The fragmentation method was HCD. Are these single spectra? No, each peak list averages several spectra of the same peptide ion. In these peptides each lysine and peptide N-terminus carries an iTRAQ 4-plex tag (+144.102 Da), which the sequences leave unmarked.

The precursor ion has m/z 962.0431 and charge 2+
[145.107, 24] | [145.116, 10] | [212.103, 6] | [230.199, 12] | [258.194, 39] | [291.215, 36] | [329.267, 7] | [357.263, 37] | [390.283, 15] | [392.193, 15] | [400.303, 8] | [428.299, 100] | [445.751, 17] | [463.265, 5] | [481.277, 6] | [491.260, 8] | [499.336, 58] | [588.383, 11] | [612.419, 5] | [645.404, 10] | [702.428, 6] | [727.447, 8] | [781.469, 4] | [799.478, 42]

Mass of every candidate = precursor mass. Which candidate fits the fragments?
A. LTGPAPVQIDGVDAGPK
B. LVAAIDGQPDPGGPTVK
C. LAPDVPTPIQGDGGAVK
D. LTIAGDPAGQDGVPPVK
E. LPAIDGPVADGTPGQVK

Final answer: B, LVAAIDGQPDPGGPTVK. How many b and y ions does each candidate match? 2 for A, 12 for B, 3 for C, 3 for D and 3 for E.

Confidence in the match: 0.99
Ions assigned: 145.107 is intact tag | 212.103 is int(PGG) | 230.199 is a1 | 258.194 is b1 | 291.215 is y1 | 329.267 is a2 | 357.263 is b2 | 390.283 is y2 | 400.303 is a3 | 428.299 is b3 | 499.336 is b4 | 588.383 is y4 | 612.419 is b5 | 645.404 is y5 | 702.428 is y6 | 727.447 is b6 | 781.469 is y7-H2O | 799.478 is y7